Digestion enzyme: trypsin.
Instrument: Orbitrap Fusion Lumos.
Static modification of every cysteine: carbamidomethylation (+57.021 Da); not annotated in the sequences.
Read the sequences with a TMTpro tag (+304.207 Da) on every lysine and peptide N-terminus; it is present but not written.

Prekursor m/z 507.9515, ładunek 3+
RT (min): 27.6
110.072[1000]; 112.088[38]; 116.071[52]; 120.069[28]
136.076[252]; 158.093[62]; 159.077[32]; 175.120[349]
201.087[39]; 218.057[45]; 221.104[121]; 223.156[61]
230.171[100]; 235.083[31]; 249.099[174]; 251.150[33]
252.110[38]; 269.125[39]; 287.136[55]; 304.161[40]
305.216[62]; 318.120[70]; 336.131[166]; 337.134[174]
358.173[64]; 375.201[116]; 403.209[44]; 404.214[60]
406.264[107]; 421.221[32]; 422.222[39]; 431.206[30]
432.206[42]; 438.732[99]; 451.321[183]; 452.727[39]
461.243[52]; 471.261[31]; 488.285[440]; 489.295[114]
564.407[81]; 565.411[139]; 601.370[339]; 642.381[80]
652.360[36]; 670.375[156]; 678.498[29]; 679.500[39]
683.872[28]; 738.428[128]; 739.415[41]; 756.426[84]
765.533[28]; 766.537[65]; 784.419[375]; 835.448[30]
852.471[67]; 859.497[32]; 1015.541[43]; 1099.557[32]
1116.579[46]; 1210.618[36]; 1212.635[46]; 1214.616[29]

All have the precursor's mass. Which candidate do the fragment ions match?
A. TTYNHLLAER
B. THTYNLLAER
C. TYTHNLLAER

Answer: A
Matching the b and y ions to the spectrum gives 13 for A, 9 for B and 11 for C.

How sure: 0.99
Peak labels:
- 175.120: y1
- 304.161: y2
- 375.201: y3
- 488.285: y4
- 601.370: y5
- 738.428: y6
- 852.471: y7
- 1015.541: y8
- 1116.579: y9
- 406.264: b1
- 670.375: b3
- 784.419: b4
- 461.243: b5^2+
- 158.093: y1-NH3
- 287.136: y2-NH3
- 358.173: y3-NH3
- 471.261: y4-NH3
- 835.448: y7-NH3
- 1099.557: y9-NH3
- 652.360: b3-H2O
- 452.727: b5-NH3^2+
- 642.381: a3
- 756.426: a4
- 201.087: int. AE
- 223.156: int. HL-CO
- 251.150: int. HL
- 252.110: int. NH
- 110.072: imm(H)
- 112.088: imm(R-NH3)
- 136.076: imm(Y)
- 305.216: cleaved tag